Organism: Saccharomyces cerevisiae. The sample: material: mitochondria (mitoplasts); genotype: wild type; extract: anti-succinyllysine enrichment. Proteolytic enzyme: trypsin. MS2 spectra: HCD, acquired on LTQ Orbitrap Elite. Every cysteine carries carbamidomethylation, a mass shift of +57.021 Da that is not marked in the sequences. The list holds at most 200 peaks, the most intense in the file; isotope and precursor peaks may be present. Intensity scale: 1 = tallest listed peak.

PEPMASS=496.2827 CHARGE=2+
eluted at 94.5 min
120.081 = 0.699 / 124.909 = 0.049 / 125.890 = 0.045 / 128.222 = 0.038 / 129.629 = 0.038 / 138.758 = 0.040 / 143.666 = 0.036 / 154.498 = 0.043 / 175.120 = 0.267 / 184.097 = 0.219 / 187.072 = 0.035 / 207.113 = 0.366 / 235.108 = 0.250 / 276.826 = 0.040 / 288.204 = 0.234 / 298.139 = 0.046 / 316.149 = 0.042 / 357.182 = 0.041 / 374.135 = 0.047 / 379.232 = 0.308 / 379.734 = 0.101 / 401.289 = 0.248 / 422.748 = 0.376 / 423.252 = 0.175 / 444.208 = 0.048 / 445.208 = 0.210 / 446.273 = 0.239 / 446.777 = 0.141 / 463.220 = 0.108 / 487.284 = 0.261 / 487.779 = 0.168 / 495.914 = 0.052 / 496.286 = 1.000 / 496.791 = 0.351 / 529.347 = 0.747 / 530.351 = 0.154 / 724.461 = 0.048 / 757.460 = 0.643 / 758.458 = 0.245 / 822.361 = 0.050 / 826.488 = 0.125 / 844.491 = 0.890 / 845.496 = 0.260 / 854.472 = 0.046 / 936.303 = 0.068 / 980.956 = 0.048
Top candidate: FSK[Succinyl]QLLR
Confidence in the match: very likely, 90%
Molecular formula: C45H74N12O13
Monoisotopic mass: 990.5498 Da
Precursor mass error: +1.0 ppm
Cleavages seen: 6 of 6
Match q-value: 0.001
Protein: 2-oxoglutarate dehydrogenase, mitochondrial (KGD1, P20967)
Measured neutral mass: 990.551 Da
Stretches of unproven order: none
Fragment matches: [(120.081, "immonium F"), (175.120, "y1"), (207.113, "a2"), (235.108, "b2"), (288.204, "y2"), (298.139, "int SK[Succinyl]-H2O"), (316.149, "int SK[Succinyl]"), (379.232, "y5++"), (379.734, "y5++ isotope"), (401.289, "y3"), (422.748, "y6++"), (423.252, "y6++ isotope"), (444.208, "int SK[Succinyl]Q"), (445.208, "b3-H2O"), (463.220, "b3"), (487.284, "precursor-H2O++"), (496.286, "precursor++"), (496.791, "precursor++ isotope"), (529.347, "y4"), (530.351, "y4 isotope"), (757.460, "y5"), (758.458, "y5 isotope"), (826.488, "y6-H2O"), (844.491, "y6"), (845.496, "y6 isotope")]